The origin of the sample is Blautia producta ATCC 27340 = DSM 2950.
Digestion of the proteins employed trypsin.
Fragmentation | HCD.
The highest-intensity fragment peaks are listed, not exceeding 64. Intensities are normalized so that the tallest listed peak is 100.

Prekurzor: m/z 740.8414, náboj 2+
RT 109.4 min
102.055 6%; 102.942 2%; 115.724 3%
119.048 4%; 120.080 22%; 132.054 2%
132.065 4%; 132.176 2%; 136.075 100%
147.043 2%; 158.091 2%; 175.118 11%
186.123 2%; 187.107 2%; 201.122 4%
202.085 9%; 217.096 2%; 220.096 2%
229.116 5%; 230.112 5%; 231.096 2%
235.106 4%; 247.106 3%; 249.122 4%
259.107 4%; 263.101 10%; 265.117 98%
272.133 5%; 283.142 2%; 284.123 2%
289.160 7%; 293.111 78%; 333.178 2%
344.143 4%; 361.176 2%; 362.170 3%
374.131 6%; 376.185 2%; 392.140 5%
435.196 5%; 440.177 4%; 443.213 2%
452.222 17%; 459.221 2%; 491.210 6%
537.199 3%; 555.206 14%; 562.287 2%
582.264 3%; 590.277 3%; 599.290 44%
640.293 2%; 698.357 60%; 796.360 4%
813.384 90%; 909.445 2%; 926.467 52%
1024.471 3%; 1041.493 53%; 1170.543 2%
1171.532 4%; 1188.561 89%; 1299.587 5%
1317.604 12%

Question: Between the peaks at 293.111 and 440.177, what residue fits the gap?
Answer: The gap comes to 147.066. The residue that fits is phenylalanine (F), residue mass 147.068.

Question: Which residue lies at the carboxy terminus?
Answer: Arginine, R.

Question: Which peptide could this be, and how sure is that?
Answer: YEFDIDVFYNR [99%]

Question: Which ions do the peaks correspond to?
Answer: y1 (175.12); y2 (289.16); y3 (452.22); y4 (599.29); y5 (698.36); y6 (813.38); y7 (926.47); y8 (1041.49); y9 (1188.56); y10 (1317.60); b2 (293.11); b3 (440.18); b4 (555.21); y1-NH3 (158.09); y2-NH3 (272.13); y3-NH3 (435.20); y4-NH3 (582.26); y6-NH3 (796.36); y7-NH3 (909.45); y8-NH3 (1024.47); y9-H2O (1170.54); y9-NH3 (1171.53); y10-H2O (1299.59); b4-H2O (537.20); a2 (265.12); internal DI-CO (201.12); internal DI (229.12); internal FD-CO (235.11); internal FD (263.10); internal DID (344.14); internal DVF (362.17); internal EFD-H2O (374.13); internal FDI (376.19); internal EFD (392.14); internal DIDV (443.21); internal FDID (491.21); imm. E (102.06); imm. F (120.08); imm. Y (136.08)

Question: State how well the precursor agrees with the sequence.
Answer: A theoretical m/z of 740.8408 puts the error at +0.8 ppm.

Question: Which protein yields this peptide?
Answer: HPr family phosphocarrier protein (GXM18_23020, A0ABX6JD48), residues 24 to 34.

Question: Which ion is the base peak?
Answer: Ion imm. Y is the peak at m/z 136.075: the immonium ion of tyrosine.